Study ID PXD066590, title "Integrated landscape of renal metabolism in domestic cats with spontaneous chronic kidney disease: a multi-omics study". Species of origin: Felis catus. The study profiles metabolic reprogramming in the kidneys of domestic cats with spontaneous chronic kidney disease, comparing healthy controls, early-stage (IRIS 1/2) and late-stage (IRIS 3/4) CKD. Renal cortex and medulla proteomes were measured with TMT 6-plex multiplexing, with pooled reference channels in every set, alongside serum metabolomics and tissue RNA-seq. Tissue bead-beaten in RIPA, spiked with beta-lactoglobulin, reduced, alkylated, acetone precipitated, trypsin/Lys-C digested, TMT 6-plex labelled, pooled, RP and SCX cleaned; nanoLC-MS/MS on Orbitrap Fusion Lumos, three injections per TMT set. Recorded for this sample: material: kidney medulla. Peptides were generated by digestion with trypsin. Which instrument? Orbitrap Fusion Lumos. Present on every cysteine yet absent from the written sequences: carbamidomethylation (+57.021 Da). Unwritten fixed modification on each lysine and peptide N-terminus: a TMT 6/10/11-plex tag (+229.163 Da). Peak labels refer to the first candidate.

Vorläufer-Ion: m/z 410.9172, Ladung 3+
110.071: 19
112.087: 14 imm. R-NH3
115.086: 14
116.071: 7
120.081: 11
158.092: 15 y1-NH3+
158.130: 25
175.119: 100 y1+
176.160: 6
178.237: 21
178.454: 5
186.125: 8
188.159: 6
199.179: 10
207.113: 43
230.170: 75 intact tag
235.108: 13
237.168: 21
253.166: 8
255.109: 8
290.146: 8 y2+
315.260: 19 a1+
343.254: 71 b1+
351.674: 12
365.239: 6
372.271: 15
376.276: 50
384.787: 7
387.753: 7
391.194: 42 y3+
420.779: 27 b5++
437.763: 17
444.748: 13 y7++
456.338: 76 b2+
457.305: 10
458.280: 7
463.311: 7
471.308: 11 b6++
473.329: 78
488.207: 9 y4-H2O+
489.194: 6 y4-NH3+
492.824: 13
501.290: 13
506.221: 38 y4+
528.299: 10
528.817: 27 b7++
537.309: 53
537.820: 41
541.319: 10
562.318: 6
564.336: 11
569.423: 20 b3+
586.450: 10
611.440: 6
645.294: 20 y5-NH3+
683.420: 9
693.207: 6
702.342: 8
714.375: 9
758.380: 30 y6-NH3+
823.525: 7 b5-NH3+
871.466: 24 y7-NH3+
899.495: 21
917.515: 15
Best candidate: LLLRDTDR
Certainty: very high, 99%
Chemical formula: C50[13C]4H96N15[15N]O16 | Precursor error: +0.2 ppm | Matched intensity: 49% | Protein match: Inter-alpha-trypsin inhibitor heavy chain 4 (ITIH4, A0ABI7XZM6) | Protein positions: 917-924 | Protein's organism: Felis catus | Measured neutral mass: 1229.730 Da